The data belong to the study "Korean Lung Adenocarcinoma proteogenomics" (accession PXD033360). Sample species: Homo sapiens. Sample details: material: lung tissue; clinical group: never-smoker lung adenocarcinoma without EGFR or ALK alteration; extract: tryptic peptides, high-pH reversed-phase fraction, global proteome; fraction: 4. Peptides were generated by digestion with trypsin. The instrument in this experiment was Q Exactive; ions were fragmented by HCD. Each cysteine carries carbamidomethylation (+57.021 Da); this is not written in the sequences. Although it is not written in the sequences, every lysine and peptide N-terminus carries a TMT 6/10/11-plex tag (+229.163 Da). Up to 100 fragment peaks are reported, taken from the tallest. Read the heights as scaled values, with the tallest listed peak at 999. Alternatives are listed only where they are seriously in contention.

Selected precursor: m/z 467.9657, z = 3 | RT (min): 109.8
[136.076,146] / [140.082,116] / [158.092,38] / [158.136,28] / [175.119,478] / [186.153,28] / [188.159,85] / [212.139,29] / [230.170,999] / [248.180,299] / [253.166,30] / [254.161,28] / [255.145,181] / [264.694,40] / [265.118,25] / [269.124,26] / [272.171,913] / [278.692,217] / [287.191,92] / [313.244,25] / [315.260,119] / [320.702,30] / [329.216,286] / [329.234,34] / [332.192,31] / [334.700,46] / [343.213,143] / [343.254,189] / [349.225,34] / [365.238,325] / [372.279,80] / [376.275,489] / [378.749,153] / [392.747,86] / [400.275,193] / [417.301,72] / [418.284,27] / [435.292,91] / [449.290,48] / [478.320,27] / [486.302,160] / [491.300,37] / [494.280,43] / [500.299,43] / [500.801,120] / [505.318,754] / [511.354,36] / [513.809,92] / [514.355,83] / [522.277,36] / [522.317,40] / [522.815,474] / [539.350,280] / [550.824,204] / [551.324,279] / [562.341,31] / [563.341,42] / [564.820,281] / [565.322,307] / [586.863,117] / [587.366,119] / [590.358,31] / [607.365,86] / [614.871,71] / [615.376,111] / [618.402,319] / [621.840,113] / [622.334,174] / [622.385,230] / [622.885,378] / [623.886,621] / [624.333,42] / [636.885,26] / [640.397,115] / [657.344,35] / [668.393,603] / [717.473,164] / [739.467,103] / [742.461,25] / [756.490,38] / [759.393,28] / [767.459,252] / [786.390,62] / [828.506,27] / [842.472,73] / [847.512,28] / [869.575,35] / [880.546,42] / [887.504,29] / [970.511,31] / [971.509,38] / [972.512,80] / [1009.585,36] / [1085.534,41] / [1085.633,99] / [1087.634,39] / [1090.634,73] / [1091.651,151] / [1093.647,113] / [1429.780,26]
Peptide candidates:
1. GLREVIEK (99%)
Modifications: only the fixed ones | Calculated mass: 1400.8757 Da | Bond coverage: 7 of 7 | From protein: Phospholipid transfer protein (PLTP, P55058) | Organism: Homo sapiens | Order not fixed by the main ion series: none
Matched peaks: cleaved tag at 230.17, b(3)^2+ at 278.69, b(1) at 287.19, b(4)-NH3^2+ at 334.70, b(4)^2+ at 343.21, a(2) at 372.28, y(1) at 376.28, b(5)^2+ at 392.75, b(2) at 400.28, b(6)^2+ at 449.29, y(2) at 505.32, b(7)^2+ at 513.81, b(3)-NH3 at 539.35, y(3) at 618.40, b(4)-NH3 at 668.39, y(4) at 717.47, b(5)-NH3 at 767.46, y(5)-H2O at 828.51, b(6)-NH3 at 880.55, b(7)-NH3 at 1009.59